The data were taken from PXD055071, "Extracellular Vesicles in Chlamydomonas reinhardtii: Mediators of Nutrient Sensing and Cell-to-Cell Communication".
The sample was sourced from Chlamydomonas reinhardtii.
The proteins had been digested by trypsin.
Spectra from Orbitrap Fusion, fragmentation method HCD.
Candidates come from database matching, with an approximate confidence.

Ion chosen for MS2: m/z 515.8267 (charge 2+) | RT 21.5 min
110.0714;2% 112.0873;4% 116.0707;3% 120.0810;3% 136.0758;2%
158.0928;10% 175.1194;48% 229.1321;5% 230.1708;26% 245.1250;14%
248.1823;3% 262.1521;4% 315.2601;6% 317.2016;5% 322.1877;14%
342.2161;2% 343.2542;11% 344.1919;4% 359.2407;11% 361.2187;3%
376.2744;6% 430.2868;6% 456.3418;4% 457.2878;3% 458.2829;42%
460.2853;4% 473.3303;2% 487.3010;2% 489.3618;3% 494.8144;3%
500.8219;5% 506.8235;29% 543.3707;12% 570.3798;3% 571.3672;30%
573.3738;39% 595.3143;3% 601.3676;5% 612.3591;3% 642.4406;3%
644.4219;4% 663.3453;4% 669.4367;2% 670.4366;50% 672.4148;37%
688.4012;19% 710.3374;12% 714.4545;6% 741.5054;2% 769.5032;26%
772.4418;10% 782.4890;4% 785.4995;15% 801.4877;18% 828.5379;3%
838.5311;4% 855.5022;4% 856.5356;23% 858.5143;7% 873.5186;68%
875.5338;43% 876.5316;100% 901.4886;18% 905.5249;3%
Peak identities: y1 175.1194 | y2 262.1521 | y3 361.2187 | y4 460.2853 | y5 573.3738 | y6 688.4012 | b1 343.2542 | b2 458.2829 | b3 571.3672 | b4 670.4366 | b5 769.5032 | b6 856.5356 | y1-17 158.0928 | y2-17 245.1250 | y3-17 344.1919 | b6-18 838.5311 | a1 315.2601 | a2 430.2868 | a3 543.3707 | a4 642.4406 | a5 741.5054 | a6 828.5379 | precursor-18(2+) 506.8235 | Imm-R-17 112.0873 | tag ion 230.1708
Top candidate: [+229.1629]-LDIVVSR
Match confidence: secure, 98%
Modified residues: a TMT 6/10/11-plex tag on the N-terminus
Intensity explained: 48%
Cleavages seen: 6 of 6
Stretches of unproven order: none